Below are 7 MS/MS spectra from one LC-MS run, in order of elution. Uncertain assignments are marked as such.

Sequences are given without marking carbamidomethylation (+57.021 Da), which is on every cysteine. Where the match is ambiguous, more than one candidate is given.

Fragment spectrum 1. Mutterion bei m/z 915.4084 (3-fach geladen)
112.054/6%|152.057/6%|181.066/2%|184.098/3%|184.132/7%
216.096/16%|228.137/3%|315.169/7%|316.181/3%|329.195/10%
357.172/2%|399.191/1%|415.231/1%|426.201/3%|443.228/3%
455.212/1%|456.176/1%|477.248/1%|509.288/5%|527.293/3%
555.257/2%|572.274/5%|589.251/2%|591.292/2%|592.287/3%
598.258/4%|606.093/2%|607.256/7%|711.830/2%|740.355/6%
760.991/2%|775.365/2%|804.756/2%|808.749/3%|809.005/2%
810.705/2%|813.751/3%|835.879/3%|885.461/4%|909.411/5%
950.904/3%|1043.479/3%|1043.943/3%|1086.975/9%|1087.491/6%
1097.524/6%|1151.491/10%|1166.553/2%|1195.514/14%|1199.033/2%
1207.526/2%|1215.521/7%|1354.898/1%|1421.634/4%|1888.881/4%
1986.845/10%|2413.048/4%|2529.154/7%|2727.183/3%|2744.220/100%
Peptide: SQVQESVSNDTM(+15.99)VKPDSSTTPT(+79.97)PGR
Posterior probability: 80%
Other possibilities: SQVQESVSNDTM(+15.99)VKPDSSTT(+79.97)PTPGR, 10%
The doubt is over which residue is modified.
Identified fragments for the first candidate: b2 216.096, QV internal 228.137, b3 315.169, y3 329.195, a4 415.231, b4-NH3 426.201, b4 443.228, y5-H3PO4 509.288, b5-NH3 555.257, b5 572.274, y5-H2O 589.251, y11 2+ 598.258, y5 607.256, y13 2+ 711.830, b7-H2O 740.355, b14 2+ 775.365, y15 2+ 835.879, y9-H3PO4 885.461, precursor-H2O 3+ 909.411, y19 2+ 1043.479, y20 2+ 1086.975, y20 2+ isotope 1087.491, y11-H3PO4 1097.524, y21 2+ 1151.491, y22-H3PO4 2+ 1166.553, y11 1195.514, y22 2+ 1215.521, b13 1421.634, y18-H3PO4 1888.881, y18 1986.845, y22-NH3 2413.048, y23 2529.154, precursor 2744.220

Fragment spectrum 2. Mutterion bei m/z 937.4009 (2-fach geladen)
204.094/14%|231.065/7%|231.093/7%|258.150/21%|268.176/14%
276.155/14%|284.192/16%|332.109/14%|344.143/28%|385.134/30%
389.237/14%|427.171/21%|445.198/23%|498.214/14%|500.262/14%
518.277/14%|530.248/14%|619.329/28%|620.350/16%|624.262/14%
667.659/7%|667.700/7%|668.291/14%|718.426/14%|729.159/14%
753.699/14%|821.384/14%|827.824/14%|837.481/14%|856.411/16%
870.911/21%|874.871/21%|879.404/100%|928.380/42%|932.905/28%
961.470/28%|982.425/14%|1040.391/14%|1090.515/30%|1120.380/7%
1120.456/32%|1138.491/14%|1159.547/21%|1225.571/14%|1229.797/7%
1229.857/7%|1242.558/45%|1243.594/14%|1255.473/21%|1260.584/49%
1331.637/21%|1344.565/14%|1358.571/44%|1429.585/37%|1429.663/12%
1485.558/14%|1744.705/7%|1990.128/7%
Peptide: IDDTATS(+79.97)ENEVTEIEK
Posterior probability: 95%
Other possibilities: none
Identified fragments: TE internal 231.093, y2-H2O 258.150, y2 276.155, DDT internal 332.109, b3 344.143, y3 389.237, b4-H2O 427.171, b4 445.198, b5-H2O 498.214, y4-H2O 500.262, y4 518.277, y5 619.329, precursor-H2O 2+ 928.380, y8 961.470, y9 1090.515, y10-H3PO4 1159.547, b11 1255.473, y11-H3PO4 1260.584, y12-H3PO4 1331.637, y11 1358.571, y12 1429.585, b13 1485.558

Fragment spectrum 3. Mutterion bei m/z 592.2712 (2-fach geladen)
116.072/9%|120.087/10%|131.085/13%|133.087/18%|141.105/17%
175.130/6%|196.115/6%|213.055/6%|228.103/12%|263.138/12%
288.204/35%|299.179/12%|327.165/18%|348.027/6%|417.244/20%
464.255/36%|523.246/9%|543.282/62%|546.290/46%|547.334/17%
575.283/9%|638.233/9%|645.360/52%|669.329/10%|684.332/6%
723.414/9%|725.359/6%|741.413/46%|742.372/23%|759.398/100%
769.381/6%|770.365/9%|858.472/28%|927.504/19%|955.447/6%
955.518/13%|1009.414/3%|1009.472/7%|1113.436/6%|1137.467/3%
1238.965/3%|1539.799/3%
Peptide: SAS(+79.97)VNVEELR
Posterior probability: 90%
Other possibilities: S(+79.97)ASVNVEELR, 5%
The doubt is over which residue is modified.
Identified fragments for the first candidate: a2 131.085, b3-H3PO4 228.103, y2 288.204, b4-H3PO4 327.165, y3 417.244, y8-H3PO4 2+ 464.255, precursor-H3PO4 2+ 543.282, y4 546.290, y5 645.360, b7-H3PO4 669.329, y6-NH3 742.372, y6 759.398, y7 858.472, y8-H3PO4 927.504, b9 1009.414

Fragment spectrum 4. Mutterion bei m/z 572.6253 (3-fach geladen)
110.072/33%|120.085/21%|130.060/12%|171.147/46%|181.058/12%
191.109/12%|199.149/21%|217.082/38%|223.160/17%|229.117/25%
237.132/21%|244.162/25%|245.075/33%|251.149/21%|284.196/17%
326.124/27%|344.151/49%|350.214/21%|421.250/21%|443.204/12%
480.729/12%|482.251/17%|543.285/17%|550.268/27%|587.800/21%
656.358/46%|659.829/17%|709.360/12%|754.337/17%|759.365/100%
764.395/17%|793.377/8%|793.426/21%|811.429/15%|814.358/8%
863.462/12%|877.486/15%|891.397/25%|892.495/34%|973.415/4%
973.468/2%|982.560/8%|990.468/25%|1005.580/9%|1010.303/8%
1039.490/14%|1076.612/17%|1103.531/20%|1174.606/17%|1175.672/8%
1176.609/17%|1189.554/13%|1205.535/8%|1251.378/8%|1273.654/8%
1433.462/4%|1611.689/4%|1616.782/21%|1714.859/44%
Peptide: VVDEVAIVHLTES(+79.97)PK
Posterior probability: 90%
Other possibilities: VVDEVAIVHLT(+79.97)ESPK, 5%
The doubt is over which residue is modified.
Identified fragments for the first candidate: Imm-H 110.072, a2 171.147, b2 199.149, DE-CO internal 217.082, HL-CO internal 223.160, EV internal 229.117, VH internal 237.132, y2 244.162, DE internal 245.075, HL internal 251.149, VAI internal 284.196, VDE internal 344.151, IVH internal 350.214, AIVH internal 421.250, b4 443.204, y5-H3PO4 543.285, y10 2+ 587.800, y6-H3PO4 656.358, y6 754.337, y13 2+ 759.365, y7-H3PO4 793.426, y7 891.397, y8-H3PO4 892.495, y8-NH3 973.415, y8 990.468, y9-H3PO4 1005.580, y10-H3PO4 1076.612, y9 1103.531, y10 1174.606, y11-H3PO4 1175.672, y11 1273.654, y14 1616.782

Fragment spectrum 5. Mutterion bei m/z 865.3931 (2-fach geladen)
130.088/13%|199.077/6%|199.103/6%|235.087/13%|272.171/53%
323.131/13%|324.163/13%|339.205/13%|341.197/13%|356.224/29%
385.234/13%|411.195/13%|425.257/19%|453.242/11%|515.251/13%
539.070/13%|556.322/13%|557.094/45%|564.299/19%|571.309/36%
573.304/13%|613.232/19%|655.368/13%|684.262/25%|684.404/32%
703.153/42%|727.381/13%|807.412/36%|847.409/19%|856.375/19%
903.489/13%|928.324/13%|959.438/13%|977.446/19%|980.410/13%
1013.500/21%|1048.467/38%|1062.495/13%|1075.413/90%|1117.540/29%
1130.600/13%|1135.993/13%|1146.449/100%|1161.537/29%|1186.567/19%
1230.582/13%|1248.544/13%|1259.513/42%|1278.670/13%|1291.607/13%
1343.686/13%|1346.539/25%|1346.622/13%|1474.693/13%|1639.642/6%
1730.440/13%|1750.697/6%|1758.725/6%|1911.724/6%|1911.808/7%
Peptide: VGGGLSLAFEDASSS(+79.97)PR
Posterior probability: 95%
Other possibilities: none
Identified fragments: y2 272.171, y3-H3PO4 341.197, LSLA internal 385.234, b6-H2O 453.242, y5-H3PO4 515.251, y5 613.232, b8 655.368, y6 684.262, precursor-H2O 2+ 856.375, y8 928.324, y9-H3PO4 977.446, y10-H3PO4 1048.467, y9 1075.413, b12 1117.540, y10 1146.449, y11-H3PO4 1161.537, b13-H2O 1186.567, y12-H3PO4 1248.544, y11 1259.513, b14 1291.607, y12 1346.539

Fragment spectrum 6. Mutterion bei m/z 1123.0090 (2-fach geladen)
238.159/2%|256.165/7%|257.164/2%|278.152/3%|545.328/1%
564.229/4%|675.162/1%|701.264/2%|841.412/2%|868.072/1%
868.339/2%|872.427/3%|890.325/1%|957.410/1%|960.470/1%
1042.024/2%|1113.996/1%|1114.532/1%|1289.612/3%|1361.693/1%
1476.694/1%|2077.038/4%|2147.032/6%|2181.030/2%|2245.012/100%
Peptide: FDWDHPLHLQPM(+15.99)S(+79.97)PTTVK
Posterior probability: 60%
Other possibilities: something else, 40%
Identified fragments: y5 545.328, b5 701.264, y14 2+ 841.412, precursor-H2O 2+ 1113.996, b10 1289.612, precursor 2245.012

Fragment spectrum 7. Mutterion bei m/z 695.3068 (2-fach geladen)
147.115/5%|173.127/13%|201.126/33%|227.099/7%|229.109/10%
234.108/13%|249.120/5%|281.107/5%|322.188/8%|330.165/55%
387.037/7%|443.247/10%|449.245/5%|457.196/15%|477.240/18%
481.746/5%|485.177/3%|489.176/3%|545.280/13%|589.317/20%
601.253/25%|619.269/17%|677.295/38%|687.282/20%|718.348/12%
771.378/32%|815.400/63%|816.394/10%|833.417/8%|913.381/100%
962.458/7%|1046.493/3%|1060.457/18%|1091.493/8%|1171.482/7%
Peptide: SLEFPEPTS(+79.97)FR
Posterior probability: 80%
Other possibilities: SLEFPEPT(+79.97)SFR, 20%
The doubt is over which residue is modified.
Identified fragments for the first candidate: a2 173.127, b2 201.126, PE internal 227.099, y2 322.188, b3 330.165, a4 449.245, y7 2+ 457.196, b4 477.240, y8-H3PO4 2+ 481.746, y3 489.176, y5-H3PO4 589.317, y5 687.282, y6-H3PO4 718.348, y7-H3PO4 815.400, y7-H3PO4 isotope 816.394, y7 913.381, y8-H3PO4 962.458, y8 1060.457, y9-H3PO4 1091.493, y9-H2O 1171.482

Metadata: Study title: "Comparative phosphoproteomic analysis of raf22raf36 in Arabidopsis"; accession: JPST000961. Sampled organism(s): Arabidopsis thaliana. Phosphopeptide-enriched protein digests from Arabidopsis plants analysed by LC-MS/MS on a TripleTOF 5600. Protease for the digest: trypsin. Instrument | TripleTOF 5600.